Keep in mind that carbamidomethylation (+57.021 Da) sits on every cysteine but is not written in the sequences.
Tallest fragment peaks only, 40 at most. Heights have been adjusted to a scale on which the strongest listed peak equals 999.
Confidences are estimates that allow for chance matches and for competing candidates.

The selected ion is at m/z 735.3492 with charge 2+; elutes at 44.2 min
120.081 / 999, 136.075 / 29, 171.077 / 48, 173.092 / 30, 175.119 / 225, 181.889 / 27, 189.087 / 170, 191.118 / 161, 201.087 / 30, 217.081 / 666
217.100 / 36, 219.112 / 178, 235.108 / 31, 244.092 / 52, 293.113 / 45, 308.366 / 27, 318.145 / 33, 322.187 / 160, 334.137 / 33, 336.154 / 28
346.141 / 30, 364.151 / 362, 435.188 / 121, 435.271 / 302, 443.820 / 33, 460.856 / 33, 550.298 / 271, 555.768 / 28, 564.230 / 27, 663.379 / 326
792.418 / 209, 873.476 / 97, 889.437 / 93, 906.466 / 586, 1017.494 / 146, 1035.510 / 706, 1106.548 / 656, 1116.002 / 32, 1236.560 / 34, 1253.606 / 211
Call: TDFAENELDLFR
ID confidence: very high
Matched intensity: 93% | From protein: Non-structural maintenance of chromosomes element 1 homolog (NSMCE1, Q8WV22) | Protein positions: 99-110 | Protein's organism: Homo sapiens | Order not fixed by the main ion series: T1-D2
What each peak is: 120.081 = imm. F; 173.092 = AE-CO internal; 175.119 = y1; 189.087 = a2; 191.118 = FA-CO internal; 201.087 = AE internal; 217.081 = b2; 219.112 = FA internal; 244.092 = EN internal; 322.187 = y2; 334.137 = DFA internal; 336.154 = a3; 346.141 = b3-H2O; 364.151 = b3; 435.188 = b4; 435.271 = y3; 550.298 = y4; 564.230 = b5; 663.379 = y5; 792.418 = y6; 889.437 = y7-NH3; 906.466 = y7; 1017.494 = y8-H2O; 1035.510 = y8; 1106.548 = y9; 1253.606 = y10

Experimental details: In terms of species, the sample is from Homo sapiens. Sample details: run type: fraction series; strain: Hep3B; material: cells; health: hepatocellular carcinoma; method: Q Exactive, data-dependent LC-MS/MS; fraction: fraction 1. Fragmented using HCD.